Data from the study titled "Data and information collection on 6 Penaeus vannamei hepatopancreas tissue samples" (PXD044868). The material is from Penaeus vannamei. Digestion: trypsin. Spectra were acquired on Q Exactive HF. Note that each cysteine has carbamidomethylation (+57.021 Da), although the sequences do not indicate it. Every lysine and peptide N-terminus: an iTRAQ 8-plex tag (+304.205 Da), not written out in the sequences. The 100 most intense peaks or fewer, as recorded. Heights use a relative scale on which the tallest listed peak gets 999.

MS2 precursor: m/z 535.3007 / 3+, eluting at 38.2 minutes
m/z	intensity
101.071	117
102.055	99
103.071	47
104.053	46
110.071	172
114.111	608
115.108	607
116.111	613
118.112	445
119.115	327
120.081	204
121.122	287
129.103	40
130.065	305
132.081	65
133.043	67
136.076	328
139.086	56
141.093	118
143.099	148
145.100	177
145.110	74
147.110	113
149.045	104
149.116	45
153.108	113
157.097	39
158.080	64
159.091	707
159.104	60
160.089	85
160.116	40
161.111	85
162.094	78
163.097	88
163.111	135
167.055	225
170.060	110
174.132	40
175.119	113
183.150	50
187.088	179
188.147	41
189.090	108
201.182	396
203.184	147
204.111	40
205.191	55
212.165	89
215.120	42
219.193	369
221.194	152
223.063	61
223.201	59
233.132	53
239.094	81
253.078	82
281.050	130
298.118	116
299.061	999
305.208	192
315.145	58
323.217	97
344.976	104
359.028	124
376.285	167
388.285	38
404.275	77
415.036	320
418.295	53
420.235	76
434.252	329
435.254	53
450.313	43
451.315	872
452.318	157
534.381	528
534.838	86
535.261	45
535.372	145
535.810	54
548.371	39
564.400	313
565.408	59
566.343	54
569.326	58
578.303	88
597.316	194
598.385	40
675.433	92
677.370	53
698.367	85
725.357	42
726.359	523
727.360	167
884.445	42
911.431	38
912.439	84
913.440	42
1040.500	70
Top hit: EYEWQIK
Confidence: confident, 99%
Alternative assignments: none
Modified residues: only the fixed ones
Formula: C61[13C]14H114N16[15N]2O20
Theoretical neutral mass: 1602.8867 Da
Precursor mass error: -4.0 ppm
Bond coverage: 6 of 6
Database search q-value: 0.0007
Source protein: PH domain-containing protein (C7M84_008071, A0A3R7M6R3)
Location: 374-380
Precursor neutral mass: 1602.880 Da
Residues whose order the peaks leave open: none
Peak annotations:
immonium Q	101.071
immonium E	102.055
tag reporter	114.111
tag reporter	115.108
tag reporter	116.111
tag reporter	118.112
tag reporter	119.115
tag reporter	121.122
immonium Y	136.076
immonium W	159.091
b1	434.252
b1 isotope	435.254
y1	451.315
y1 isotope	452.318
y2	564.400
y2 isotope	565.408
a2	569.326
b2	597.316
y3-NH3	675.433
a3	698.367
b3	726.359
b3 isotope	727.360
a4	884.445
b4	912.439
b4 isotope	913.440
b5	1040.500